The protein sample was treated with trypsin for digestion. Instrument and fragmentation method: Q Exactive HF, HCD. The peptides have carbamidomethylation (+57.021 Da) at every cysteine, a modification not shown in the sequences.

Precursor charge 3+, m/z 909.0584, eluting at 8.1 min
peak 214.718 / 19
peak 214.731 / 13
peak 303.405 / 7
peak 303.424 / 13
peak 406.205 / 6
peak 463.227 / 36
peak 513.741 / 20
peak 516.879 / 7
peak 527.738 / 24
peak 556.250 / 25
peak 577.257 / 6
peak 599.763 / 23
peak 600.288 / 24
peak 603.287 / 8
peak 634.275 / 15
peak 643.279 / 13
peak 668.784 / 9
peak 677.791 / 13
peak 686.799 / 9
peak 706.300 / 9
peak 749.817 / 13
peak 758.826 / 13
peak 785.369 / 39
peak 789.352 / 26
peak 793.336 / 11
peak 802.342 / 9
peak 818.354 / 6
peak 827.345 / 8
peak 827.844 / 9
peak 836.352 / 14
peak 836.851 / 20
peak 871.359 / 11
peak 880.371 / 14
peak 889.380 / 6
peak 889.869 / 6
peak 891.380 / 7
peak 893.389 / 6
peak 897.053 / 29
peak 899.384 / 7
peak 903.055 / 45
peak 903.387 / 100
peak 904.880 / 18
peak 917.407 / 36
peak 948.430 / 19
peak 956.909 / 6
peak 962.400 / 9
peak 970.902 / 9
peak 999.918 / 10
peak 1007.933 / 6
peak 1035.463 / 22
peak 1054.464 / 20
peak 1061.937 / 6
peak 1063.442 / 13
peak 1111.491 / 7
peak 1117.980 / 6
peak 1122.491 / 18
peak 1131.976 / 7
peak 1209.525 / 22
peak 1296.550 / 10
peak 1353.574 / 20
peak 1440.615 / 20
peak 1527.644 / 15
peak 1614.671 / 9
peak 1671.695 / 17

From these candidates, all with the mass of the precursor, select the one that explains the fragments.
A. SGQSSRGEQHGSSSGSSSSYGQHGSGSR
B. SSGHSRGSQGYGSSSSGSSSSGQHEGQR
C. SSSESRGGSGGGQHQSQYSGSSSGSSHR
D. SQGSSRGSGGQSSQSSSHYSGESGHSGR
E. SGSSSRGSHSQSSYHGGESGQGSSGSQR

Option A, SGQSSRGEQHGSSSGSSSSYGQHGSGSR. Matched b and y fragment ions: 33 for A, 1 for B, 7 for C, 4 for D and 1 for E.

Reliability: 0.99
Peak identities: y4 (406.21), y5 (463.23), b10++ (527.74), b11++ (556.25), b12++ (599.76), y6 (600.29), b6 (603.29), b13-H2O++ (634.28), b13++ (643.28), y14-NH3++ (668.78), b14-H2O++ (677.79), b14++ (686.80), b15-H2O++ (706.30), b16-H2O++ (749.82), b16++ (758.83), y8 (785.37), b8 (789.35), b17-H2O++ (793.34), b17++ (802.34), y25+++ (818.35), y18-H2O++ (827.35), y18-NH3++ (827.84), y18++ (836.35), b18-H2O++ (836.85), b19-H2O++ (880.37), b19++ (889.38), b9-H2O (899.38), precursor-H2O+++ (903.06), precursor-NH3+++ (903.39), y19++ (904.88), b9 (917.41), y9 (948.43), b20-NH3++ (962.40), b20++ (970.90), y10 (1035.46), b10 (1054.46), y22++ (1061.94), b22++ (1063.44), b11 (1111.49), y11 (1122.49), b23++ (1131.98), y12 (1209.53), y13 (1296.55), y14 (1353.57), y15 (1440.62), y16 (1527.64), y17 (1614.67), y18 (1671.70)